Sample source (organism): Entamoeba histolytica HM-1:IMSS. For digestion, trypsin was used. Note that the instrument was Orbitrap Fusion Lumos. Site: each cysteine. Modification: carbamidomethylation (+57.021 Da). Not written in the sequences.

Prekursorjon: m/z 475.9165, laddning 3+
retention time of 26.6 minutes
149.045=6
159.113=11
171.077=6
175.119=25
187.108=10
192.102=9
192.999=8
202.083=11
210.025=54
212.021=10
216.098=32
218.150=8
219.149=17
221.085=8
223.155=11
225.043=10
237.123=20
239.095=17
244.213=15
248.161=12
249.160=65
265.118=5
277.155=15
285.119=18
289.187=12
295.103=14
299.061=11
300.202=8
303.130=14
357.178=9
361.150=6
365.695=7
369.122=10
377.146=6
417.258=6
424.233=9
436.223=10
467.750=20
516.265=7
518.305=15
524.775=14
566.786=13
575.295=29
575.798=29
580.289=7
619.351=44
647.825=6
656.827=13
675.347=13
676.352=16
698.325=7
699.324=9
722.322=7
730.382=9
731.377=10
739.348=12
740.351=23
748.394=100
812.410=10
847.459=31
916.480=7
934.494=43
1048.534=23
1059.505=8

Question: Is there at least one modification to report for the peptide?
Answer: Nope.

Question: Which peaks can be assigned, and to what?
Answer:
  175.119 y(1)
  417.258 y(3)
  518.305 y(4)
  619.351 y(5)
  748.394 y(6)
  847.459 y(7)
  424.233 y(7)^2
  934.494 y(8)
  467.750 y(8)^2
  1048.534 y(9)
  524.775 y(9)^2
  575.295 y(10)^2
  656.827 y(11)^2
  277.155 b(2)
  730.382 y(6)-H2O
  365.695 y(6)-H2O^2
  916.480 y(8)-H2O
  516.265 y(9)-NH3^2
  566.786 y(10)-NH3^2
  647.825 y(11)-H2O^2
  249.160 a(2)
  159.113 SV-CO internal
  187.108 SV internal
  202.083 NS internal
  216.098 TN internal
  237.123 YT-CO internal
  265.118 YT internal
  285.119 TNS-H2O internal
  303.130 TNS internal
  575.798 y(10)^2 isotope

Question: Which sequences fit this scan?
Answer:
- IYTNSVETTNKR | almost certain, 99%

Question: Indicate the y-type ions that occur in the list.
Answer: y1, y3, y4, y5, y6, y7, y8, y9, y10 and y11.

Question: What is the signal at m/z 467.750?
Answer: The peak at m/z 467.750 belongs to y(8)^2, i.e. the last 8 residues (SVETTNKR), charge 2+.